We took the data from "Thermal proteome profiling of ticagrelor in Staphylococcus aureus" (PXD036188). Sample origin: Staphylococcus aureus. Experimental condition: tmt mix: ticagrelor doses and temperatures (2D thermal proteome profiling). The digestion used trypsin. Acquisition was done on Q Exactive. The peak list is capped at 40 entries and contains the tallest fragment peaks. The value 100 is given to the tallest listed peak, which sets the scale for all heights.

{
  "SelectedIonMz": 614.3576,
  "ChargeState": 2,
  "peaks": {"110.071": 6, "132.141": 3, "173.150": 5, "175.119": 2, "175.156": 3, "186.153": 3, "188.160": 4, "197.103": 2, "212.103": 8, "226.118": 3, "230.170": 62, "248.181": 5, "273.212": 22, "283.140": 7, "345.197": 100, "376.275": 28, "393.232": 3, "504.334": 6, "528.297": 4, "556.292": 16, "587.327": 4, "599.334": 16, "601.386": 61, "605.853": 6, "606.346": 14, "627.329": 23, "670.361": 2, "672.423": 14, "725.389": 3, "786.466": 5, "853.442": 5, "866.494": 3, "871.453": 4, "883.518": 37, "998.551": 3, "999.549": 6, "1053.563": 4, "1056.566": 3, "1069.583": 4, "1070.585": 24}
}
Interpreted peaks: y1 +K[TMT6plex] at 376.275, y2 +Q at 504.334, y3 +P at 601.386, y4 +A at 672.423, y5 +N at 786.466, y6 +P at 883.518, b1 +[TMT6plex]-D at 345.197, b3 +PN at 556.292, b4 +A at 627.329, y6-NH3 at 866.494, a3 at 528.297, a4 at 599.334, int(PN) at 212.103, int(PQ) at 226.118, int(PNA) at 283.140, cleaved tag at 230.170
Plausible peptides:
* [TMT6plex]-DPNAPQK[TMT6plex]	0.99
PTMs: a TMT 6/10/11-plex tag on the N-terminus and a TMT 6/10/11-plex tag on K7
Chemical formula: C48[13C]8H92N12[15N]2O16
Calculated mass: 1226.7025 Da
Bonds covered: 6 of 6
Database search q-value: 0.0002
Protein's organism: Staphylococcus aureus
Neutral mass: 1226.701 Da
Stretches of unproven order: none